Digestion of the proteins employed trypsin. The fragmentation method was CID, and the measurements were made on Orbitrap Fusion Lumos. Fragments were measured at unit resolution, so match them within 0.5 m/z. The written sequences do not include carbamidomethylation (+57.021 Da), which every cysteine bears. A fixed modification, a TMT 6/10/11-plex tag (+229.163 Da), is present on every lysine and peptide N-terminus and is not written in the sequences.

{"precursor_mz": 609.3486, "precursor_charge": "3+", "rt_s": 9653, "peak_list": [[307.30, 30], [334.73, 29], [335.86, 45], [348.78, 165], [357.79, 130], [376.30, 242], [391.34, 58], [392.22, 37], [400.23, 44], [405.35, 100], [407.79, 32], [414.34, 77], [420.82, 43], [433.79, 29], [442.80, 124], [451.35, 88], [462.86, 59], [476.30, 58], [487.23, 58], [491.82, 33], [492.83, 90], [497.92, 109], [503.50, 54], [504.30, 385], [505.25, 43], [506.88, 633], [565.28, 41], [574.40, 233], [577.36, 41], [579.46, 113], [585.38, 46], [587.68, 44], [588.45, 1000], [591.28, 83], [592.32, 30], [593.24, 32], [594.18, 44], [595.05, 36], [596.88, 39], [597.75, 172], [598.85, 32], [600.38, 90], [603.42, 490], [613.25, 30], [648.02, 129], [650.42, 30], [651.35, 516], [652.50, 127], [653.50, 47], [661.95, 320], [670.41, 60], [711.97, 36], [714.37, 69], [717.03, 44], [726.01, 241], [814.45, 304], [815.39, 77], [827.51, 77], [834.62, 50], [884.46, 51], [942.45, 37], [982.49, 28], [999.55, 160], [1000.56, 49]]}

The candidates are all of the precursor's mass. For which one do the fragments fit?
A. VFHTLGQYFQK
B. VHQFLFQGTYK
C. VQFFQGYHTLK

Answer: A
b and y ions with a match: 20 for A, 6 for B and 2 for C.

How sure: confident
Fragment annotation: [(376.30, "y1+"), (504.30, "y2+"), (651.35, "y3+"), (814.45, "y4+"), (942.45, "y5+"), (999.55, "y6+"), (476.30, "b2+"), (714.37, "b4+"), (357.79, "b4++"), (827.51, "b5+"), (414.34, "b5++"), (884.46, "b6+"), (442.80, "b6++"), (506.88, "b7++"), (588.45, "b8++"), (661.95, "b9++"), (726.01, "b10++"), (405.35, "b5-H2O++"), (497.92, "b7-H2O++"), (579.46, "b8-H2O++"), (585.38, "a3+"), (603.42, "parent-H2O+++"), (505.25, "y2+ isotope"), (652.50, "y3+ isotope"), (815.39, "y4+ isotope"), (1000.56, "y6+ isotope")]